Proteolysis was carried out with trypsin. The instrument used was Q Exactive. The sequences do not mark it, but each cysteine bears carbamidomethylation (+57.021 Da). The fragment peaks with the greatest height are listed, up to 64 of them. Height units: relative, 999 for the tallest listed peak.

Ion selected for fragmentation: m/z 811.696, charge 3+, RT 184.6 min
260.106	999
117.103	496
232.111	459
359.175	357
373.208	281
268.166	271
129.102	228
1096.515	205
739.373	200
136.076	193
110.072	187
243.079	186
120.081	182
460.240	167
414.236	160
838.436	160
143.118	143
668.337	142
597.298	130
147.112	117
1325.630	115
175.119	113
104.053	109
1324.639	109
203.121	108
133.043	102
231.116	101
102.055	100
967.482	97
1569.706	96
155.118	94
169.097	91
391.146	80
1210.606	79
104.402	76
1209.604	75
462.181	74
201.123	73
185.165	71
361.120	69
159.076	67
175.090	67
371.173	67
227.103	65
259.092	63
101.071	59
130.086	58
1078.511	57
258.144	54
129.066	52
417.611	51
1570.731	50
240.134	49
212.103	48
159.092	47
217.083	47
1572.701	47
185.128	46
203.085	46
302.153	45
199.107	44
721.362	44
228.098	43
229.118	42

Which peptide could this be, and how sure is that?
VCVMASSEGGMDIEEVAAHSPEK - 99%

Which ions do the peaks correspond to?
102.055: imm. E; 104.053: imm. M; 110.072: imm. H; 129.102: y1-18; 130.086: y1-17; 133.043: imm. C(cam); 147.112: y1; 159.076: internal AS; 175.090: internal MA-28; 199.107: internal PE-28; 201.123: internal DI-28; 203.085: internal MA; 203.121: internal VM-28; 217.083: internal SE; 227.103: internal PE; 229.118: internal DI; 231.116: internal VM; 232.111: a2; 258.144: y2-18; 259.092: internal EE; 260.106: b2; 302.153: internal VMA; 359.175: b3; 373.208: y3; 391.146: internal CVM; 460.240: y4; 462.181: internal CVMA; 597.298: y5; 668.337: y6; 721.362: y7-18; 739.373: y7; 838.436: y8; 967.482: y9; 1078.511: y10-18; 1096.515: y10; 1209.604: y11; 1210.606: y11 13C; 1324.639: y12; 1569.706: y15

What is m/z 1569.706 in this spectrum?
m/z 1569.706 is labelled y15, which refers to the last 15 residues (GGMDIEEVAAHSPEK), charge 1+.